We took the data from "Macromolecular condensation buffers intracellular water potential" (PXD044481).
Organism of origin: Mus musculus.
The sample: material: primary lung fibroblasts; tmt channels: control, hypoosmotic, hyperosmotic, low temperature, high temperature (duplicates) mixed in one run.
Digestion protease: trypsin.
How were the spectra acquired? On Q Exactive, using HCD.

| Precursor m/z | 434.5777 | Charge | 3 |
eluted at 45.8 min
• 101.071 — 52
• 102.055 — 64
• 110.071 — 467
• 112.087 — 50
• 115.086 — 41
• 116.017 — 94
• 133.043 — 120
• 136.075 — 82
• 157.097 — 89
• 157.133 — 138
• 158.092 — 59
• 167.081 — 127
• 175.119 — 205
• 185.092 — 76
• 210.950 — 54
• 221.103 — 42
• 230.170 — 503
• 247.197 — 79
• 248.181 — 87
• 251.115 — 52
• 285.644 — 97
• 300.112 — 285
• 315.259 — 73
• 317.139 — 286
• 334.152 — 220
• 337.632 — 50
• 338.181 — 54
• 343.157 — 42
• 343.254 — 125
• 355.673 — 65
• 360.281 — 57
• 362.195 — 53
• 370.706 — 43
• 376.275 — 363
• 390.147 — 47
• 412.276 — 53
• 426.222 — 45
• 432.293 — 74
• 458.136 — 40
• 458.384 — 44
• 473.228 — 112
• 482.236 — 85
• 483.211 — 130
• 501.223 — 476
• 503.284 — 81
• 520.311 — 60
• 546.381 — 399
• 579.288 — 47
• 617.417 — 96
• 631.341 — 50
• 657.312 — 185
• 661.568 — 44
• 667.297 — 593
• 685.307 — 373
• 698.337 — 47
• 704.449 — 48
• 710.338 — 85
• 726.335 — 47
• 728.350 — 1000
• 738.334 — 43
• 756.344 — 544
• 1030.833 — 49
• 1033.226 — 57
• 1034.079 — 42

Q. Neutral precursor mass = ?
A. 1300.711 Da, the result of (m/z minus 1.00728) times 3.

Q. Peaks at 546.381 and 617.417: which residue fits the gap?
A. Gap of 71.036 observed, consistent with residue mass 71.037 for alanine (A).

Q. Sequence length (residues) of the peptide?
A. 10 residues in total.

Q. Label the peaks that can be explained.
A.
ion	m/z
y1 +K(+229.16)	376.275
y3 +LG	546.381
y4 +A	617.417
y5 +S	704.449
b2 +C(+57.02)R	317.139
b4 +PS	501.223
b4^2+	251.115
b6 +PS	685.307
b6^2+	343.157
b7 +A	756.344
b2-17	300.112
b4-18	483.211
b6-18	667.297
b6-18^2+	334.152
b7-18	738.334
a1	133.043
a4	473.228
a6	657.312
a7	728.350
internal-PS-28	157.097
internal-PS-18	167.081
internal-PS	185.092
imm. R-17	112.087
cleaved tag	230.170

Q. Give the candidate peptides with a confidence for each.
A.
1. C(+57.02)RPSPSALGK(+229.16) | 0.99